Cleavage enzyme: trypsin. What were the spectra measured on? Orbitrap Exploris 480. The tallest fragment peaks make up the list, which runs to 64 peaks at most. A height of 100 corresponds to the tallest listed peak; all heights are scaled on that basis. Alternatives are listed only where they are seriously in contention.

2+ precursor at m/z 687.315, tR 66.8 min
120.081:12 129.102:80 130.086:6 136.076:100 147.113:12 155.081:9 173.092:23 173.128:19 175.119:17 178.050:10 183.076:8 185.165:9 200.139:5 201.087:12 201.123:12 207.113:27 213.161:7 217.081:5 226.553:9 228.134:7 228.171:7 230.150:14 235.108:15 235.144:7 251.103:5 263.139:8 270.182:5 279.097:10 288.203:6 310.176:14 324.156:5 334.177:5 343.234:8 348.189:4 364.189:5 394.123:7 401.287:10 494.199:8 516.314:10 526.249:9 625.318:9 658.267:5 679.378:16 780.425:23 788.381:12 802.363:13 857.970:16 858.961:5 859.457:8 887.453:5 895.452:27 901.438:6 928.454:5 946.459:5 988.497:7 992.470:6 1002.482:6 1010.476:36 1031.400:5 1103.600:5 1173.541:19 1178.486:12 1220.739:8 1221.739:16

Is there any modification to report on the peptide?
No reportable modification.

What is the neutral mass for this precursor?
A neutral mass of 1372.615 Da follows from (m/z − 1.00728) × 2.

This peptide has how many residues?
11 amino acid residues.

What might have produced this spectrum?
1) EAYDDTYDILR - 99%

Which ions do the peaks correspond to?
y(1) = 175.12, y(2) = 288.20, y(3) = 401.29, y(4) = 516.31, y(5) = 679.38, y(6) = 780.43, y(7) = 895.45, y(8) = 1010.48, y(9) = 1173.54, b(2) = 201.09, y(8)-H2O = 992.47, b(2)-H2O = 183.08, a(2) = 173.09, int. YDD = 394.12, Imm-Y = 136.08

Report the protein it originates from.
Hydrolase, TatD family (Ferpe_1003, H9UC69), residues 141 to 151.

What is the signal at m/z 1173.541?
The ion observed at m/z 1173.541 is y(9). It represents the last 9 residues (YDDTYDILR), charge 1+.

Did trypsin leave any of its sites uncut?
No missed sites.

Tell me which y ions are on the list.
y1, y2, y3, y4, y5, y6, y7, y8 and y9.